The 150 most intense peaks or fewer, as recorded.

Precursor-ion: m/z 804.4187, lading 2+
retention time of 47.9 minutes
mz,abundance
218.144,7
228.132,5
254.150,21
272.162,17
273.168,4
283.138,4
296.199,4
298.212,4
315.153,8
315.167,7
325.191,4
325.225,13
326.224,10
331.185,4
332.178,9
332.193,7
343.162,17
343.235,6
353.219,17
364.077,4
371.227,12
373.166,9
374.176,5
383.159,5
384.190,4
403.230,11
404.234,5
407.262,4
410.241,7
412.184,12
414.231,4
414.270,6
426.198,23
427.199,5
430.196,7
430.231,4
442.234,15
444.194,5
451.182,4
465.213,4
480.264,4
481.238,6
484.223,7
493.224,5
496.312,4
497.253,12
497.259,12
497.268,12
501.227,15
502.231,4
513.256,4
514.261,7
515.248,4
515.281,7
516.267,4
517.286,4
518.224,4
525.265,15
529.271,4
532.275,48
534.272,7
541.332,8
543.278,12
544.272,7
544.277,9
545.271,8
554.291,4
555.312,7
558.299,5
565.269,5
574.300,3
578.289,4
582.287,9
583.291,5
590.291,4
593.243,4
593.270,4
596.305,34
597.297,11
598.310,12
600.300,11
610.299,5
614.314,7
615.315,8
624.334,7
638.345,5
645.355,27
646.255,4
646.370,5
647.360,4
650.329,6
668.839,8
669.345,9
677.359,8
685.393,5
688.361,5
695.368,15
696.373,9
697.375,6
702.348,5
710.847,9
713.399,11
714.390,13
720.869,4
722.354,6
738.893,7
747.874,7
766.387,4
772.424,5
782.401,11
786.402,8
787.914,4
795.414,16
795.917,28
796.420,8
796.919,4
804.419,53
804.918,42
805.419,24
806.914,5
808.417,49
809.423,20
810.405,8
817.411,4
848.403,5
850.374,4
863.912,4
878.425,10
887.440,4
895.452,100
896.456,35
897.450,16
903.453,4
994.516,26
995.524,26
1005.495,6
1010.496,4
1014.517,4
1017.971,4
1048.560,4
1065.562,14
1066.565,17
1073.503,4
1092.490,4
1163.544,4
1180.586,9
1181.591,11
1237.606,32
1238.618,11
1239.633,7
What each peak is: 332.19 y(3), 403.23 y(4), 532.28 y(5), 645.36 y(6), 808.42 y(7), 895.45 y(8), 994.52 y(9), 1065.56 y(10), 1180.59 y(11), 1237.61 y(12), 668.84 y(13)^2, 747.87 y(15)^2, 272.16 b(3), 371.23 b(4), 543.28 b(6), 614.31 b(7), 315.17 y(3)-17, 514.26 y(5)-18, 515.25 y(5)-17, 878.43 y(8)-17, 1163.54 y(11)-17, 582.29 y(11)-17^2, 610.30 y(12)-18^2, 710.85 y(14)-17^2, 254.15 b(3)-18, 353.22 b(4)-18, 410.24 b(5)-18, 525.27 b(6)-18, 596.31 b(7)-18, 695.37 b(8)-18, 782.40 b(9)-18, 343.24 a(4), 515.28 a(6), 795.41 prec-18^2, 795.92 prec-17^2, 804.42 prec^2, 343.16 int. VGDA, 273.17 b(3)+i, 404.23 y(4)+i, 544.28 b(6)+i, 669.35 y(13)^2+i, 696.37 b(8)-18+i, 697.38 b(8)-18+2i, 796.42 prec-17^2+i, 796.92 prec-17^2+2i, 804.92 prec^2+i, 805.42 prec^2+2i, 809.42 y(7)+i, 896.46 y(8)+i, 995.52 y(9)+i, 1066.57 y(10)+i, 1181.59 y(11)+i, 1238.62 y(12)+i
Best candidate: IGTVGDAVSYIEANAK
Conf.: 0.99
Molecular formula: C70H114N18O25 | Error: +1.6 ppm | Cleavages seen: 12 of 15 | Source protein: Acyl carrier protein (acpP, A0A076J3E2) | Order taken from the database: G2-T3, N14-K16

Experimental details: The sample was prepared from Phocaeicola dorei CL02T00C15. Digestion enzyme: trypsin. The peptides were measured on timsTOF Pro.